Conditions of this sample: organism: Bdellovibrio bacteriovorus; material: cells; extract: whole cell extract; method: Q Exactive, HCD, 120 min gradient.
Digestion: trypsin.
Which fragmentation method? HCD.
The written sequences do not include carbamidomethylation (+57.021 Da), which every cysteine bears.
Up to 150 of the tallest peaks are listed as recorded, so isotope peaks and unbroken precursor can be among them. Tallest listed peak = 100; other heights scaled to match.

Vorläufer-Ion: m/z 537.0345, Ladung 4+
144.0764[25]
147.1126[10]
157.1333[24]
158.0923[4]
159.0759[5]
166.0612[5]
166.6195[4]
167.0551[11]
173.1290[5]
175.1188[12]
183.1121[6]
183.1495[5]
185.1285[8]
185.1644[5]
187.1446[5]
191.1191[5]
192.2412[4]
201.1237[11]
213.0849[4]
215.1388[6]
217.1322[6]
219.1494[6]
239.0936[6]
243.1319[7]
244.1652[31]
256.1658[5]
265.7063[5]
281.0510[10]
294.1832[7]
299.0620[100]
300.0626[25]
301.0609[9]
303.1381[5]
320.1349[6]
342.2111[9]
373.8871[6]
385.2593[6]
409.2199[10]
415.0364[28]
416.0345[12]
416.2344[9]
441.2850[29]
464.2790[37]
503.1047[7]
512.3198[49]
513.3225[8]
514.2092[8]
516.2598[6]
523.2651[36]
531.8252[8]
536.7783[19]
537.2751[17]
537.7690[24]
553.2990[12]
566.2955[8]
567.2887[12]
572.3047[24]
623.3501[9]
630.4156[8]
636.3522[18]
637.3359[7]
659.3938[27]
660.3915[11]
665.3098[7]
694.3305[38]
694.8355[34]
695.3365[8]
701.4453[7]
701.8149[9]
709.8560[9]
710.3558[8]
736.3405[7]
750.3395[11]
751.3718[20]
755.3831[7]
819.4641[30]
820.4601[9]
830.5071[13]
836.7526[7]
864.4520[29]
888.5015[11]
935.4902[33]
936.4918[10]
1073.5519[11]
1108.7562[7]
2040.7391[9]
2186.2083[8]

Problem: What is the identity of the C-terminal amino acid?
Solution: R = arginine.

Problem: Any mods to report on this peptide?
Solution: None to report.

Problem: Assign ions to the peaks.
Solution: y1-NH3 at 158.09, y1 at 175.12, internal-GVV at 256.17, b4 at 342.21, y3 at 409.22, b5 at 441.29, b6 at 512.32, b6 iso1 at 513.32, y4 at 523.27, y5 at 636.35, b7 at 659.39, b7 iso1 at 660.39, y12++ at 694.33, y12++ iso1 at 694.84, y12++ iso2 at 695.34, y6 at 751.37, b15++ at 755.38, y7 at 864.45, y8 at 935.49, y8 iso1 at 936.49, b11 at 1073.55

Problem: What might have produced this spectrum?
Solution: KGGVVAFVDAEHALDINYAR
Estimated confidence: very high

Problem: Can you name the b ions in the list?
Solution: b4, b5, b6, b7, b11 and b15.